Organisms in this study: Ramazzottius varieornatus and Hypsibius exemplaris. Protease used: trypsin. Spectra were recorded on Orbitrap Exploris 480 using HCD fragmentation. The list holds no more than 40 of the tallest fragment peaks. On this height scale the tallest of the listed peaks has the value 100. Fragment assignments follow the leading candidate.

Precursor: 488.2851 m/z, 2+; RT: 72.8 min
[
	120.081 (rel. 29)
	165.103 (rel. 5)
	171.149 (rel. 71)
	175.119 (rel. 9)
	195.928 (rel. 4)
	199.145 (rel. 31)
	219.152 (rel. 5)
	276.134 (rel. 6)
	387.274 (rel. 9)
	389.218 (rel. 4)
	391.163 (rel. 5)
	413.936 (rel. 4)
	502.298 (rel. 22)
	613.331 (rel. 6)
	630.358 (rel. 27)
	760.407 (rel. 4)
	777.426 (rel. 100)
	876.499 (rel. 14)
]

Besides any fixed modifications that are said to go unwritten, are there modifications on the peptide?
No, none to report.

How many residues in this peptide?
The peptide has 8 residues.

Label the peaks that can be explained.
175.119 = y1 +R | 387.274 = y3 +IV | 502.298 = y4 +D | 630.358 = y5 +Q | 777.426 = y6 +F | 389.218 = y6 2+ | 876.499 = y7 +V | 199.145 = b2 +VV | 613.331 = y5-NH3 | 760.407 = y6-NH3 | 171.149 = a2 | 276.134 = int. FQ | 391.163 = int. FQD | 120.081 = F immonium

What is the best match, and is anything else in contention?
VVFQDIVR
Probability correct: 99%
Next best: none found

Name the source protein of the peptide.
2,3-bisphosphoglycerate-independent phosphoglycerate mutase (BV898_00053, A0A1W0XEJ5, Hypsibius exemplaris), residues 78 to 85.